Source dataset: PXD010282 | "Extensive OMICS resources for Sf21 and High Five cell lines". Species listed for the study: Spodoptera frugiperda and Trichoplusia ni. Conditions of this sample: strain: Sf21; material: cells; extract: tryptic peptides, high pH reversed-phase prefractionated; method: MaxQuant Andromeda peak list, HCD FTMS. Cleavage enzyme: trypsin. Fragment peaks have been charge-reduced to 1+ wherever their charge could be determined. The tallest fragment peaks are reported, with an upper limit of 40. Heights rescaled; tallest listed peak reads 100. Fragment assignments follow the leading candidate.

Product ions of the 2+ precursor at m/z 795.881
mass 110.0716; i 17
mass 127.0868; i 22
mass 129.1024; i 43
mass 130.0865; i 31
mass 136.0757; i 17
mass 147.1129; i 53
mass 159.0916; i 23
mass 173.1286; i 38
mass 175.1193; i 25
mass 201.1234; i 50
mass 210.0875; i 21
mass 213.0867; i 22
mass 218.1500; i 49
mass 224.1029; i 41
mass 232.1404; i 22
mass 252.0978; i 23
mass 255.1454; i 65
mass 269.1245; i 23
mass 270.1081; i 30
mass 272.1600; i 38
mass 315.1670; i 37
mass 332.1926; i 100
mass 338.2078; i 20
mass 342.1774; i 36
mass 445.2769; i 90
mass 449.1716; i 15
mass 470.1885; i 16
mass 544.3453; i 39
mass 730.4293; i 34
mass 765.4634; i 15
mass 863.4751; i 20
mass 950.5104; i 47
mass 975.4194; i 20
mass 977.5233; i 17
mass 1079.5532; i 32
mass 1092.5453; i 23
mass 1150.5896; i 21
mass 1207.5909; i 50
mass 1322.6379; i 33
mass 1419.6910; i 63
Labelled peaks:
147.1129 y1
218.1500 y2
332.1926 y3
445.2769 y4
544.3453 y5
730.4293 y6
950.5104 y8
1079.5532 y9
1150.5896 y10
1322.6379 y12
1419.6910 y13
269.1245 b3
129.1024 y1-H2O
130.0865 y1-NH3
201.1234 y2-NH3
315.1670 y3-NH3
252.0978 b3-NH3
213.0867 PN[Deamidated] internal
270.1081 GPN[Deamidated] internal
470.1885 PN[Deamidated]GAE internal
136.0757 imm(Y)
159.0916 imm(W)
Sequence: NGPN[Deamidated]GAEGYWVINAK (probable)
Modified residues: deamidation on N4
Observed mass: 1589.747 Da